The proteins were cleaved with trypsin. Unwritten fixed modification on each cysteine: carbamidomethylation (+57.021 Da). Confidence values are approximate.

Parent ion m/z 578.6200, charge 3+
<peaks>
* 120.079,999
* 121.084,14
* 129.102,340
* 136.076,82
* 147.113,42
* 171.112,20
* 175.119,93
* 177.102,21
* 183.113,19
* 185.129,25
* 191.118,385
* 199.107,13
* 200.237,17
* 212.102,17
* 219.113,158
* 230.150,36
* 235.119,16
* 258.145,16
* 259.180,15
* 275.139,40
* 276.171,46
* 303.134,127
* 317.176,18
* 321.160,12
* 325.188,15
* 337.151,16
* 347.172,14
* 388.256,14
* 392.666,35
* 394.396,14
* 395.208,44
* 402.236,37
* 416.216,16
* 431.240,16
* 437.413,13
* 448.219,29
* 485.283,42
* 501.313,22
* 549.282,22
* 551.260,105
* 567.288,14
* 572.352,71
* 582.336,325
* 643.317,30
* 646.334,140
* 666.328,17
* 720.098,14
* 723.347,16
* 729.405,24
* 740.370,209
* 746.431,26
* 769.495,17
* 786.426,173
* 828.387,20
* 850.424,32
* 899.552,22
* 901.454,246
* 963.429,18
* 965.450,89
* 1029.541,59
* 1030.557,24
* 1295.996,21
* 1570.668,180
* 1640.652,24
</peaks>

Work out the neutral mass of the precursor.
Neutral mass: 1732.838 Da; formula: (m/z − 1.00728) × 3.

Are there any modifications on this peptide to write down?
Yes, the peptide bears oxidation on M14.

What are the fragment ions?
{"120.079": "immonium F", "175.119": "y1", "191.118": "a2", "212.102": "PN internal", "219.113": "b2", "276.171": "FK internal", "325.188": "PNL internal", "347.172": "b4", "448.219": "FKDG internal", "485.283": "y4-CH4SO", "549.282": "y4", "582.336": "y5-CH4SO", "646.334": "y5", "729.405": "y6-CH4SO", "786.426": "y7-CH4SO", "850.424": "y7", "901.454": "y8-CH4SO", "965.450": "y8"}

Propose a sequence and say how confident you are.
AFAGFFKDGFPNLM[Oxidation]R - 99%

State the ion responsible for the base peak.
It is immonium F at m/z 120.079: the immonium ion of phenylalanine.

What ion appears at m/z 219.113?
Assignment for m/z 219.113: b2, i.e. the first 2 residues (AF), charge 1+.

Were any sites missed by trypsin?
Missed cleavage count: 1; located after K7.

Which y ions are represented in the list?
y1, y4, y5, y7 and y8.